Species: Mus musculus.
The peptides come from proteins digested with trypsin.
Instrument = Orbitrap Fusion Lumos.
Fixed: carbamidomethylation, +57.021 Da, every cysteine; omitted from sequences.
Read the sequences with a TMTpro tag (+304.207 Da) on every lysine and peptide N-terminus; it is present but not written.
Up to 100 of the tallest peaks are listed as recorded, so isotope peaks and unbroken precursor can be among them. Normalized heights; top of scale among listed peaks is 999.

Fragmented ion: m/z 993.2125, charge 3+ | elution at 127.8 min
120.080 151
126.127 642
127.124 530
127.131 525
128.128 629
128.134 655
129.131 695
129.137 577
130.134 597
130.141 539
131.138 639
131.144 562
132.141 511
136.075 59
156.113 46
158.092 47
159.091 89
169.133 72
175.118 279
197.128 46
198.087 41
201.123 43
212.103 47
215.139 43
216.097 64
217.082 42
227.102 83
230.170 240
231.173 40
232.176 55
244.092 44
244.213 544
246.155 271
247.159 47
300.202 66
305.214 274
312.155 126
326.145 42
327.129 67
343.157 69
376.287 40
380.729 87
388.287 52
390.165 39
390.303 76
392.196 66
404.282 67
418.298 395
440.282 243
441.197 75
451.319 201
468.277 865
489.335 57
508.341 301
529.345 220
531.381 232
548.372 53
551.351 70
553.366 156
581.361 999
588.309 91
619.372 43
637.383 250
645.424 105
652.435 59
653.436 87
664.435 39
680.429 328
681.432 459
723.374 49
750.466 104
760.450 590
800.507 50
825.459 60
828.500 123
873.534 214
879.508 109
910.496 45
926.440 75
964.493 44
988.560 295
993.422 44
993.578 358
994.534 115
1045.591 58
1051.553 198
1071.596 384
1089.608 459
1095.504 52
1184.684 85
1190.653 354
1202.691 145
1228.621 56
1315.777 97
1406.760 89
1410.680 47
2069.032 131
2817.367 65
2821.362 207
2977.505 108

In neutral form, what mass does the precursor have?
That works out to 2976.616 Da: (m/z − 1.00728) × 3.

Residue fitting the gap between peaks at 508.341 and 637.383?
The difference is 129.042, which corresponds to glutamate (E), residue mass 129.043.

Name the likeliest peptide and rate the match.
{"LINDLDTIIENTQPVDELEGK": "almost certain"}

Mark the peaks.
- y(1), 451.319
- y(2), 508.341
- y(3), 637.383
- y(4), 750.466
- y(5), 879.508
- y(8), 1190.653
- b(1), 418.298
- b(2), 531.381
- b(3), 645.424
- b(4), 760.450
- b(5), 873.534
- b(6), 988.560
- b(7), 1089.608
- b(8), 1202.691
- b(9), 1315.777
- y(3)-H2O, 619.372
- b(7)-H2O, 1071.596
- b(8)-H2O, 1184.684
- a(1), 390.303
- internal-PVD, 312.155
- internal-PVDE, 441.197
- tag ion, 305.214
- reporter, 126.127
- reporter, 127.124
- reporter, 127.131
- reporter, 128.128
- reporter, 128.134
- reporter, 129.131
- reporter, 129.137
- reporter, 130.134
- reporter, 130.141
- reporter, 131.138
- reporter, 131.144
- reporter, 132.141

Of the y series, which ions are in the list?
y1, y2, y3, y4, y5 and y8.

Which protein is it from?
Serine protease FAM111A (Fam111a, Q9D2L9), residues 237 to 257.

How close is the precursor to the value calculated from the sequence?
The m/z calculates to 993.2124, so the error is +0.1 ppm.

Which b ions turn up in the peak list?
b1, b2, b3, b4, b5, b6, b7, b8 and b9.